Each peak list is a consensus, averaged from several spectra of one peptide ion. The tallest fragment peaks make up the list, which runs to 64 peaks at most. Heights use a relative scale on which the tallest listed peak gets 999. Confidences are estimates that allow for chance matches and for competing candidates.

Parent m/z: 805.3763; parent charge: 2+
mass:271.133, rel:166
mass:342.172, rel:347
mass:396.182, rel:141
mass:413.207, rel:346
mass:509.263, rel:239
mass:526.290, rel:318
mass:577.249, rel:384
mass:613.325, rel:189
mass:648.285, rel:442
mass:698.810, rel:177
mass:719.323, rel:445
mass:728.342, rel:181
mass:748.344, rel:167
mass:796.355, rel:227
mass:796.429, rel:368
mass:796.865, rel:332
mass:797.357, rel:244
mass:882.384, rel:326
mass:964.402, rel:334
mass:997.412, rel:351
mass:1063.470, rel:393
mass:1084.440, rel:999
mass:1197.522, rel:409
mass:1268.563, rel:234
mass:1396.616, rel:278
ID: NVGAALSDYAAGETDR
Match probability: 99%
Alternative assignments: none found
Theoretical neutral mass: 1608.7380 Da
Matched intensity: 86%
Bonds covered: 11 of 15
Order not fixed by the main ion series: G12-R16
Fragment assignments:
* 271.13 = b3
* 342.17 = b4
* 396.18 = b5-NH3
* 413.21 = b5
* 509.26 = b6-NH3
* 526.29 = b6
* 577.25 = y5
* 613.33 = b7
* 648.29 = y6
* 698.81 = y14(2+)
* 719.32 = y7
* 728.34 = b8
* 748.34 = y15(2+)
* 796.36 = p-H2O(2+)
* 796.87 = p-H2O(2+) iso1
* 797.36 = p-H2O(2+) iso2
* 882.38 = y8
* 997.41 = y9
* 1084.44 = y10
* 1197.52 = y11
* 1268.56 = y12
* 1396.62 = y14

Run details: The material is from Zea mays. Fragmentation mode: CID.